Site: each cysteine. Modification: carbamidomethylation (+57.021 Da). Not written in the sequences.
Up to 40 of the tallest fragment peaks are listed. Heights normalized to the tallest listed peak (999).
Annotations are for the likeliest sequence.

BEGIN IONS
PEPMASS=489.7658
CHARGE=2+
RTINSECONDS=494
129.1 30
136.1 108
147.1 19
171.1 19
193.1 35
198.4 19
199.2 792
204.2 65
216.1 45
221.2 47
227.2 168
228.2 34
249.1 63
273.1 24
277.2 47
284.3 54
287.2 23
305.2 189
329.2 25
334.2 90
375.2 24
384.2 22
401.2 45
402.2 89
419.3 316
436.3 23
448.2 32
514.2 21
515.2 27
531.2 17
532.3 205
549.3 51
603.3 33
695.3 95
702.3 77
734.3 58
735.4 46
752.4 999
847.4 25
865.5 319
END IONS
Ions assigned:
147.1  y1 +K
752.4  y7
865.5  y8 +I
227.2  b2 +II
532.3  b5 +YAA
603.3  b6 +A
129.1  y1-H2O
734.3  y7-H2O
847.4  y8-H2O
514.2  b5-H2O
199.2  a2
136.1  imm(Y)
Interpretation: IIYAAADNK
ID confidence: 98%
Bonds covered: 5 of 8; Measured neutral mass: 977.517 Da; Residues whose order the peaks leave open: Y3-A5, D7-N8

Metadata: Cleaved with trypsin. Tandem mass spectra were obtained on Orbitrap Fusion Lumos. Fragment tolerance: 0.5 m/z.